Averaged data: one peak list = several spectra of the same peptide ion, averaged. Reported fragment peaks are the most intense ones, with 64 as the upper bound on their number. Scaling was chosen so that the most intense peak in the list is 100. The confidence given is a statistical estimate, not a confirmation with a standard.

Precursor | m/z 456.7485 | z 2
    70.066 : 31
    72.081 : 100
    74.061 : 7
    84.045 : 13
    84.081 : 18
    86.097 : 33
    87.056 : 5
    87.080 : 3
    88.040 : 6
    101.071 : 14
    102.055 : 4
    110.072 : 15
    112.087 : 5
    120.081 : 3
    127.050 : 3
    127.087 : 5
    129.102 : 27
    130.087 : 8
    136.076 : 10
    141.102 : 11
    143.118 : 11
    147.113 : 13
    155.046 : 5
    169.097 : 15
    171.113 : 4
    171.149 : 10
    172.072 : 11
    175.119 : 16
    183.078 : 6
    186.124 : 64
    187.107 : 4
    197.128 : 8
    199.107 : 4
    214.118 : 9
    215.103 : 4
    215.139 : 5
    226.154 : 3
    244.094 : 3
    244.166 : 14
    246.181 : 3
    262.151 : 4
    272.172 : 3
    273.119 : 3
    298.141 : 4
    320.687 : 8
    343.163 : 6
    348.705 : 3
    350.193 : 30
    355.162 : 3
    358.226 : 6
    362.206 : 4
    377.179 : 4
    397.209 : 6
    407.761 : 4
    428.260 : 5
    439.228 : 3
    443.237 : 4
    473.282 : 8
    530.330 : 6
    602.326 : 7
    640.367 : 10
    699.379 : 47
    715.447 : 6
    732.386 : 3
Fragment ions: 175.119 y1 +R | 473.282 y4 +QVA | 602.326 y5 +Q(deam) | 699.379 y6 +P | 350.193 y6^2 | 214.118 b2 +NV | 87.056 a1 | 186.124 a2 | 143.118 VA-CO internal | 171.113 VA internal | 197.128 VP internal | 355.162 PQ(deam)Q internal | 70.066 immonium P | 72.081 immonium V | 84.045 immonium Q-NH3 | 101.071 immonium Q | 112.087 immonium R-NH3
Rank 1: NVPQ(deam)QVAR
Probability: 90%
Alternatives: NVPQQ(deam)VAR (prob. 10%)
Localization is not certain.
PTMs: deamidation on Q4 | Elemental formula: C38H65N13O13 | Theoretical neutral mass: 911.4825 Da | Matched intensity: 52% | Protein match: NH(3)-dependent NAD(+) synthetase (nadE, P18843) | Residues: 242-249 | Species: Escherichia coli | Stretches of unproven order: N1-V2, Q5-A7

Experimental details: The sample is from Escherichia coli. Acquired with HCD fragmentation.